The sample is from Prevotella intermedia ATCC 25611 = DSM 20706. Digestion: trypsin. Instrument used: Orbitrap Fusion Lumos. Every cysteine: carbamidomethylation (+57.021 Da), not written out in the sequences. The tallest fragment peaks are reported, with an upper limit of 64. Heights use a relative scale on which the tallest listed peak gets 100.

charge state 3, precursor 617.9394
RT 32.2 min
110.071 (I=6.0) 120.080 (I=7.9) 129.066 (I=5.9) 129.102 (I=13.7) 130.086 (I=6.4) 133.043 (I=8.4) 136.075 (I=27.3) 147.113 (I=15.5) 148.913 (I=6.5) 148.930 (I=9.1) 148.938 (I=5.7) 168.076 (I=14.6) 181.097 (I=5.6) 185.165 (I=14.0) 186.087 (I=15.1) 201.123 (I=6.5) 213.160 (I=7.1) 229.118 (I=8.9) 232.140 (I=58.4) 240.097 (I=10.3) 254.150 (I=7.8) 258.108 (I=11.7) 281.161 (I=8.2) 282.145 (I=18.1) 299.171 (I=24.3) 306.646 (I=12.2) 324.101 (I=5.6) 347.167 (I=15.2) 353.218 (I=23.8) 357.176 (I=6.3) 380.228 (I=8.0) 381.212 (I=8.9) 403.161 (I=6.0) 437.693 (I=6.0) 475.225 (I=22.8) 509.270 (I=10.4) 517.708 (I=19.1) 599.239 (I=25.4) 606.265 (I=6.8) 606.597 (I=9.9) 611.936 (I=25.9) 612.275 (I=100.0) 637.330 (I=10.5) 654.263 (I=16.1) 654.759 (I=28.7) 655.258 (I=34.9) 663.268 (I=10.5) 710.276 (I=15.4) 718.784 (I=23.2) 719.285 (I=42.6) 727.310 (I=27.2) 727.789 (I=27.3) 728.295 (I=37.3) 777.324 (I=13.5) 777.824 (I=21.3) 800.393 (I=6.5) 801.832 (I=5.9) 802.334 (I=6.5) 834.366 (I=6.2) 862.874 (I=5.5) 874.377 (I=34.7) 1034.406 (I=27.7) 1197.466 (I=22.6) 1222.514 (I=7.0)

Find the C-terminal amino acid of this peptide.
Residue: arginine (R).

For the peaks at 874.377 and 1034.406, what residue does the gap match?
For a gap of 160.029, the match is cysteine (C) with carbamidomethylation, with residue mass 160.031.

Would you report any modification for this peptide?
Nope.

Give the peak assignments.
232.14 = y2, 347.17 = y3, 475.23 = y4, 306.65 = y5^2+, 727.31 = y6, 874.38 = y7, 437.69 = y7^2+, 1034.41 = y8, 517.71 = y8^2+, 1197.47 = y9, 599.24 = y9^2+, 663.27 = y10^2+, 727.79 = y11^2+, 777.32 = y12^2+, 186.09 = b2, 299.17 = b3, 654.26 = y10-H2O^2+, 654.76 = y10-NH3^2+, 718.78 = y11-H2O^2+, 168.08 = b2-H2O, 281.16 = b3-H2O, 282.15 = b3-NH3, 380.23 = b4-H2O, 381.21 = b4-NH3, 509.27 = b5-H2O, 637.33 = b6-H2O, 800.39 = b7-H2O, 1222.51 = b10-H2O, 801.83 = b13-H2O^2+, 611.94 = parent-H2O^3+, 185.17 = LV-CO internal, 201.12 = VE-CO internal, 213.16 = LV internal, 229.12 = VE internal, 240.10 = EQ-H2O internal, 258.11 = EQ internal, 324.10 = YC internal, 357.18 = VEQ internal, 110.07 = immonium H, 120.08 = immonium F, 133.04 = immonium C(cam), 136.08 = immonium Y, 655.26 = y10-NH3^2+ iso1, 728.30 = y11^2+ iso1, 777.82 = y12^2+ iso1, 802.33 = b13-H2O^2+ iso1

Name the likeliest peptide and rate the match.
QGLVEQYCFDHQDGR
Confidence: 99%
Competing matches: none

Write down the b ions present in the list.
b2 and b3.

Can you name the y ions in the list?
y2, y3, y4, y5, y6, y7, y8, y9, y10, y11 and y12.

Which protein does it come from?
DUF4348 domain-containing protein (CTM62_12010, A0A2D3LA70), residues 148 to 162; number of other genes with the same peptide: 8.

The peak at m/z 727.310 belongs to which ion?
The ion observed at m/z 727.310 is y6. It represents the last 6 residues (DHQDGR), charge 1+.